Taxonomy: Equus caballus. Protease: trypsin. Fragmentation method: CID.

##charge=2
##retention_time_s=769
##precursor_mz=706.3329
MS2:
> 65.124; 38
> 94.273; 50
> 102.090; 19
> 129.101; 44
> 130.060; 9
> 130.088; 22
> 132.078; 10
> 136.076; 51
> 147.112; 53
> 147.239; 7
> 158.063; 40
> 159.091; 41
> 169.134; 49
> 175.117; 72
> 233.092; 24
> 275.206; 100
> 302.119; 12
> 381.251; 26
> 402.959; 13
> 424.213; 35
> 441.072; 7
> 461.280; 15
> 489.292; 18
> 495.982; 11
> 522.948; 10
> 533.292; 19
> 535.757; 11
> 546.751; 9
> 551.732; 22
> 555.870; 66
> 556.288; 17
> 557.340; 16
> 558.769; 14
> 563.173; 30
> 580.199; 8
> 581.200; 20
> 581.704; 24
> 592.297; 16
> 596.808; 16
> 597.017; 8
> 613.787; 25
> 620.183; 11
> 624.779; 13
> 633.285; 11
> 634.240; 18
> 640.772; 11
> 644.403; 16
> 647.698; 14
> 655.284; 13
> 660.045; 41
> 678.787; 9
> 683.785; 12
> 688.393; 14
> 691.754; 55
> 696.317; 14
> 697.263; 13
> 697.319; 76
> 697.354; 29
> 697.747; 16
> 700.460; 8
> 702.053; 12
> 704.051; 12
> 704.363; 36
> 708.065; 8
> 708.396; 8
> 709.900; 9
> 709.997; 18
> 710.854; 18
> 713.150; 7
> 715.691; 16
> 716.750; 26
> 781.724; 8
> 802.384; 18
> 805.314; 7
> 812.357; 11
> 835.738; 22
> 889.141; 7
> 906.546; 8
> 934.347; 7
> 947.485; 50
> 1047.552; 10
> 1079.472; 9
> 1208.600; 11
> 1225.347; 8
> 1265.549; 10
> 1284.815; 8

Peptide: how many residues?
Peptide length = 10 residues.

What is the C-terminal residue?
Lysine (K)

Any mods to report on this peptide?
The answer is no.

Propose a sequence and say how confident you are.
1) WDYDKNEWKK	secure, 98%

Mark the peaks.
ion	m/z
y1	147.112
y2	275.206
y3	461.280
y5	704.363
y7	947.485
b4	580.199
b9	1265.549
b9²⁺	633.285
y1-H2O	129.101
y1-NH3	130.088
b6-NH3	805.314
b7-NH3	934.347
precursor-H2O²⁺	697.319
imm(Y)	136.076
imm(W)	159.091

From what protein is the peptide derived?
Cytochrome c oxidase subunit 4 isoform 1, mitochondrial (COX4I1, F6ZKC8), residues 316 to 325.

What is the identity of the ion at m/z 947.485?
The peak at m/z 947.485 is y7: the last 7 residues (DKNEWKK), charge 1+.